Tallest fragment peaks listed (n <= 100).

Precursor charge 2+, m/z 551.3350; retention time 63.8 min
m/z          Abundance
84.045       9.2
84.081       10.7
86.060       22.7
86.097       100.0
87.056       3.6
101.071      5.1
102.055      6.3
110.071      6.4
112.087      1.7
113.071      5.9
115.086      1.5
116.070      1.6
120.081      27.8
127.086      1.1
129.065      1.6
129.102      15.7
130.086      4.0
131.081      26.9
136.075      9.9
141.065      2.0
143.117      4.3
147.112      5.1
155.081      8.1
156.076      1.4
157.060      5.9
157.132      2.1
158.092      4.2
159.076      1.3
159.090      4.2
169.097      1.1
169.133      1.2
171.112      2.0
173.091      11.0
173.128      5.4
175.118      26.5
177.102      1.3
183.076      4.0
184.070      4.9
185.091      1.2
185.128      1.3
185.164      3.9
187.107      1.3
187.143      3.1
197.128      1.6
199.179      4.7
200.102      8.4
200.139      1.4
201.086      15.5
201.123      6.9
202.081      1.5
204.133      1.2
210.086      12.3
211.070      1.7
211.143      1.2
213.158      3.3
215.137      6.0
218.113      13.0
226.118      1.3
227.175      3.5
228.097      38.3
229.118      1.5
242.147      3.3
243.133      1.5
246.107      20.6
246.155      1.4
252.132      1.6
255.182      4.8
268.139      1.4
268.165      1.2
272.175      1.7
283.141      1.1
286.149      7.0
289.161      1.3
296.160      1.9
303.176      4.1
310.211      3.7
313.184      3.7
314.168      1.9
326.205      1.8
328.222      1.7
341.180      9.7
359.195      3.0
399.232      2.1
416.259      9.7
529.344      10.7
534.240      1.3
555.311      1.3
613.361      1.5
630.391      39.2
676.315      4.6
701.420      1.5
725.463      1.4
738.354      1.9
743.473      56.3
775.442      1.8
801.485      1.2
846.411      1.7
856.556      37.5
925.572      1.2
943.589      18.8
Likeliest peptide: (cam)-TSILTLLQR [fairly high]
Formula: C48H88N14O15
From protein: Gamma-coat protein (PTTT1_LOCUS44945, A0A8J9T4H5)
Residues whose order the peaks leave open: none
Assignments: 175.12 [y1], 303.18 [y2], 416.26 [y3], 529.34 [y4], 630.39 [y5], 743.47 [y6], 856.56 [y7], 943.59 [y8], 159.08 [b1], 246.11 [b2], 359.20 [b3], 158.09 [y1-NH3], 286.15 [y2-NH3], 399.23 [y3-NH3], 613.36 [y5-NH3], 725.46 [y6-H2O], 925.57 [y8-H2O], 228.10 [b2-H2O], 341.18 [b3-H2O], 555.31 [b5-H2O], 131.08 [a1], 218.11 [a2], 173.13 [internal SI-CO], 187.14 [internal LT-CO], 197.13 [internal LT-H2O], 199.18 [internal IL-CO], 201.12 [internal SI], 215.14 [internal LT], 227.18 [internal IL], 242.15 [internal LQ], 310.21 [internal ILT-H2O], 328.22 [internal ILT], 84.05 [immonium Q-NH3], 86.10 [immonium L/I], 101.07 [immonium Q], 112.09 [immonium R-NH3]

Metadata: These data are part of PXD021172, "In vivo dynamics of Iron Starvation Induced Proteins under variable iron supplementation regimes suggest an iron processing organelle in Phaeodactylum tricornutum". The sample under study is from Phaeodactylum tricornutum. Sample conditions: material: cells. Digest: trypsin. Spectra from Q Exactive Plus.